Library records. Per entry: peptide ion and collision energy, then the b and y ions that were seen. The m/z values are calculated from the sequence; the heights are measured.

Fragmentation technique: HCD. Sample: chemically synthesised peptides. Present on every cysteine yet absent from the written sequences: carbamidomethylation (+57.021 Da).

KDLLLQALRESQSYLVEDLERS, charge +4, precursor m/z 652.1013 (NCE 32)
106.050 20 y1
244.129 40 b2
252.642 30 y4(2+)
262.151 120 y2
356.224 30 b6(2+)
357.213 40 b3
374.677 10 y6(2+)
391.194 210 y3
424.211 70 y7(2+)
470.297 70 b4
480.753 10 y8(2+)
494.947 50 b13(3+)
504.278 280 y4
526.335 10 b9(2+)
583.381 70 b5
590.856 20 b10(2+)
619.305 579 y5
634.372 60 b11(2+)
698.401 240 b12(2+)
711.440 30 b6
741.917 849 b13(2+)
748.347 999 y6
782.477 20 b7
823.449 559 b14(2+)
834.118 10 b21(3+)
847.416 539 y7
879.991 360 b15(2+)
929.525 40 b16(2+)
960.500 130 y8
1051.560 10 b18(2+)

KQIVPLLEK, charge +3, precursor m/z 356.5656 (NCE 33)
147.113 784 y1
257.161 246 b2
276.155 369 y2
300.192 138 y5(2+)
370.245 999 b3
389.239 584 y3
469.313 630 b4
502.324 323 y4
566.366 46 b5
599.376 446 y5

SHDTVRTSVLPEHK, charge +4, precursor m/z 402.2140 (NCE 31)
147.113 50 y1
225.098 390 b2
255.637 150 y4(2+)
284.172 390 y2
340.125 70 b3
348.675 40 b6(2+)
399.199 150 b7(2+)
413.214 80 y3
441.173 20 b4
442.715 999 b8(2+)
492.249 490 b9(2+)
510.267 739 y4
548.791 40 b10(2+)
623.351 30 y5
797.390 10 b7
884.422 200 b8
983.490 60 b9

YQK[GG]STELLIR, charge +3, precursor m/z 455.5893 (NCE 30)
175.119 280 y1
201.147 30 y3(2+)
257.689 40 y4(2+)
267.637 20 b3(2+)
288.203 480 y2
292.129 210 b2
361.677 10 b5(2+)
401.287 999 y3
514.371 929 y4
534.267 80 b3
537.319 60 y8(2+)
621.299 30 b4
643.414 340 y5
722.347 30 b5
744.461 150 y6
831.493 150 y7
851.389 80 b6
964.473 30 b7